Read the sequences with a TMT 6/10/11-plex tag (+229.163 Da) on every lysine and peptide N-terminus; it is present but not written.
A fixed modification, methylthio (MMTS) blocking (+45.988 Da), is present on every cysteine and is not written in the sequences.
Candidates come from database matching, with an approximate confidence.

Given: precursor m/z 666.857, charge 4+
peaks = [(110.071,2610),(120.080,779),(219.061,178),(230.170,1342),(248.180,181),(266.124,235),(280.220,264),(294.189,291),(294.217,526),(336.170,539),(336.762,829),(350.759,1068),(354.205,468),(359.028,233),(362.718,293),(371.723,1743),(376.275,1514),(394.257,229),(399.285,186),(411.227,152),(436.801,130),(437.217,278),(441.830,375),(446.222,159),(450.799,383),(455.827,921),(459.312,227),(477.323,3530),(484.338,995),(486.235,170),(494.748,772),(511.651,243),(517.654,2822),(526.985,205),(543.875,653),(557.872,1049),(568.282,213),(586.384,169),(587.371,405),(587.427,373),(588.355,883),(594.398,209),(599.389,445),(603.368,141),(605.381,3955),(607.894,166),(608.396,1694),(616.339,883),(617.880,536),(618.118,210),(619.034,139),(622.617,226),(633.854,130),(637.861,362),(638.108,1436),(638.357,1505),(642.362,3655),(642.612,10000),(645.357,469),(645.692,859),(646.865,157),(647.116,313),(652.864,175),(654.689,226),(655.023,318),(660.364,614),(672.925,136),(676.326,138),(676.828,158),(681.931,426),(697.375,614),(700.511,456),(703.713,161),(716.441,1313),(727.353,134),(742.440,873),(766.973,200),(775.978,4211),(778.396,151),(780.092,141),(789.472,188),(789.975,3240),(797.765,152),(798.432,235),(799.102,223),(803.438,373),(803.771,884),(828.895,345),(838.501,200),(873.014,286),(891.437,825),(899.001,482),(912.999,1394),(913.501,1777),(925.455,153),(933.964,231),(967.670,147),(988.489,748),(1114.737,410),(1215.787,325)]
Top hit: KLPLGFTFS[Phospho]FPCHQTK (confidence 0.98)
Modifications: phosphorylation on S9
Elemental formula: C113[13C]12H194N24[15N]3O30PS2
Matched intensity: 68%
Cleavages seen: 15 of 15
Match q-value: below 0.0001
Species: Mus musculus
Observed mass: 2663.399 Da
Residues whose order the peaks leave open: none
Fragment matches: 110.07 is imm(H); 120.08 is imm(F); 230.17 is whole tag; 266.12 is int(HQ); 294.19 is y_3-H2O++; 294.22 is b_1++; 350.76 is b_2++; 362.72 is y_4-H2O++; 371.72 is y_4++; 376.28 is y_1; 399.29 is b_3++; 437.22 is y_5-H2O++; 446.22 is y_5++; 455.83 is b_4++; 459.31 is y_2-H2O; 477.32 is y_2; 484.34 is b_5++; 486.24 is y_6-NH3++; 494.75 is y_6++; 557.87 is b_6++; 568.28 is y_7++; 587.37 is y_3-H2O; 587.43 is b_1; 588.36 is y_3-NH3; 599.39 is b_7-H2O++; 605.38 is y_3; 608.40 is b_7++; 642.36 is prec-H3PO4++++; 642.61 is prec-H3PO4++++ iso1; 672.93 is b_8-H2O++; 676.33 is y_9-H3PO4++; 676.83 is y_9-H3PO4++ iso1; 681.93 is b_8++; 700.51 is b_2; 716.44 is b_9-H3PO4++; 742.44 is y_4; 789.98 is b_10-H3PO4++; 828.90 is y_12-H3PO4++; 838.50 is b_11-H3PO4++; 891.44 is y_5; 913.00 is b_12-H3PO4++; 913.50 is b_12-H3PO4++ iso1; 933.96 is y_14-H3PO4++; 967.67 is b_5; 988.49 is y_6; 1114.74 is b_6; 1215.79 is b_7

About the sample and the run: Sample origin: Mus musculus. Protease used: trypsin. Instrument used: Orbitrap Fusion Lumos.